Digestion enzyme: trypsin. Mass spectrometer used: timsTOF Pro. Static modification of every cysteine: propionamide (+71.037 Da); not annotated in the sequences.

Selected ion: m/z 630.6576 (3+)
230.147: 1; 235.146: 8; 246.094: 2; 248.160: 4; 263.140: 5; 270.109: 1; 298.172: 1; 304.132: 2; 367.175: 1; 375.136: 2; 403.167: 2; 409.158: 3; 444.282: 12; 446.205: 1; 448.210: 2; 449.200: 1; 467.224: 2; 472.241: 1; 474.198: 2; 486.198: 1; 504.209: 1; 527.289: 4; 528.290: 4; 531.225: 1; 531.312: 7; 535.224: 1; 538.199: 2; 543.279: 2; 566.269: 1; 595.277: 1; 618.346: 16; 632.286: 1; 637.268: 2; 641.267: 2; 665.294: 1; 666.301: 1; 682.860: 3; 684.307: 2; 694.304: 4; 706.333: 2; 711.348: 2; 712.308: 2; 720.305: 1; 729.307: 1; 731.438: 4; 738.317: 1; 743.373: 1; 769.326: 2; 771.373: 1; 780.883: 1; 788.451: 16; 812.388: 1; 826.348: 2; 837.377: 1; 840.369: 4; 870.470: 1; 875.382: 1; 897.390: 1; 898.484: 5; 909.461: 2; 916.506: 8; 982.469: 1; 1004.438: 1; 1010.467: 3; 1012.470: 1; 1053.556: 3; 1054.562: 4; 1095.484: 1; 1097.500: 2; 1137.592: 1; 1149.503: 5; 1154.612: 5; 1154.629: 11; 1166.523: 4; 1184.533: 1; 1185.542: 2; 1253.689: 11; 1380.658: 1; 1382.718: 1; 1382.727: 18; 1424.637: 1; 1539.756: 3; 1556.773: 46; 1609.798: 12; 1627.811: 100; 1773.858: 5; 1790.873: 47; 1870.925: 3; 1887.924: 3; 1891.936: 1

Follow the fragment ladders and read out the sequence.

The precursor ion (m/z 630.6576, charge 3+) has a neutral mass of 1888.951 Da.

With water plus a proton (19.018) as the starting point, the y ladder from the C-terminus reads:
y2 248.160: +229.142 = a gap that could be K + T
y4 444.282: +196.122 = a gap that could be P + V
y5 531.312: +87.030 = S
y6 618.346: +87.034 = S
y7 731.438: +113.092 = L/I
y8 788.451: +57.013 = G
y9 916.506: +128.055 = Q
y10 1053.556: +137.050 = H
y11 1154.612: +101.056 = T
y12 1253.689: +99.077 = V
y13 1382.727: +129.038 = E
y14 1556.773: +174.046 = C(+71.04)
y15 1627.811: +71.038 = A
y16 1790.873: +163.062 = Y
Spacing between the final y ion and MH+: 99.09 = V

The b series is read from the N-terminus and starts from a proton (1.007):
b2 263.140: +262.133 = a gap that could be V + Y
b ion 637.268: +374.128 = a gap (residues unknown)
b ion 837.377: +200.109 = a gap that could be L/I + S, or T + V

So far the sequence reads VYACEVTHQGLSS{196.122}{229.142}, with masses in place of the unread parts. Read L as L or I.

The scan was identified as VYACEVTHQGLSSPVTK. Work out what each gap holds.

PV accounts for the 196.122 gap (calc. 196.121).
TK accounts for the 229.142 gap (calc. 229.143).
Its calculated mass is 1888.935 Da, and the precursor gives 1888.951.

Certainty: very high
Annotation:
ion	m/z
y15	1627.811
y16	1790.873
y14	1556.773
y13	1382.727
y8	788.451
y6	618.346
y15-H2O	1609.798
y4	444.282
y12	1253.689
a2	235.146
y9	916.506
y5	531.312
b2	263.140
y16-NH3	1773.858
y11	1154.612
y10 iso1	1054.562
y2	248.160
y7	731.438
y10²⁺	527.289
y10	1053.556
y13-H2O²⁺	682.860
y14-NH3	1539.756
internal ACE	375.136
internal CEV	403.167
internal YACE	538.199
b5	637.268
y15³⁺	543.279
internal ACEV	474.198
internal EVTH	467.224
y11-NH3	1137.592
b7	837.377
y2-H2O	230.147
internal CEVT	504.209
internal THQ	367.175